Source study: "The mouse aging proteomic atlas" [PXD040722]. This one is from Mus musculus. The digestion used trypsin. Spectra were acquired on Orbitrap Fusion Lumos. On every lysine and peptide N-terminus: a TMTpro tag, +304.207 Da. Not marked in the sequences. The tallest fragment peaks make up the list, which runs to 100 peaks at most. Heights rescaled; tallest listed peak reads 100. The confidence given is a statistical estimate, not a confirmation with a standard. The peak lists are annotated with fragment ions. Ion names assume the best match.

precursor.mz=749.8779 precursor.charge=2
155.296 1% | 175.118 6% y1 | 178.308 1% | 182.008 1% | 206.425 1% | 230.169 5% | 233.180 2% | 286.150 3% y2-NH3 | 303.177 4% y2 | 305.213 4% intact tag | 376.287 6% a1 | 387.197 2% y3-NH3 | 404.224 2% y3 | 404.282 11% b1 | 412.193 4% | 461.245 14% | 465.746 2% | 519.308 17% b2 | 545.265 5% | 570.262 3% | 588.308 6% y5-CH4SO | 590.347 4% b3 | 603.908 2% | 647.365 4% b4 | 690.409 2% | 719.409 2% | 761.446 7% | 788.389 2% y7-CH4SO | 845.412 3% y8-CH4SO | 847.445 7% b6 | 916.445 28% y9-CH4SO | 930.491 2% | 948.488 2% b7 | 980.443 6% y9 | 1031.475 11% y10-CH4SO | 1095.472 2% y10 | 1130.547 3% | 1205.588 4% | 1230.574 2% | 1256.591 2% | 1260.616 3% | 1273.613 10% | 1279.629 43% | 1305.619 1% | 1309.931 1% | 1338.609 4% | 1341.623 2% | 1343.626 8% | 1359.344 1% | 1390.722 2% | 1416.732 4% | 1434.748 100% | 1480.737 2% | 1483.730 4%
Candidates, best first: {"VDAGAETM(+15.99)TQR": "almost certain"}
PTMs: oxidation on M8
Formula: C54[13C]7H104N16[15N]2O23S
Monoisotopic mass: 1497.7418 Da
Error: -0.4 ppm
Bond coverage: 9 of 10
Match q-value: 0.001
Protein's organism: Mus musculus
Measured neutral mass: 1497.741 Da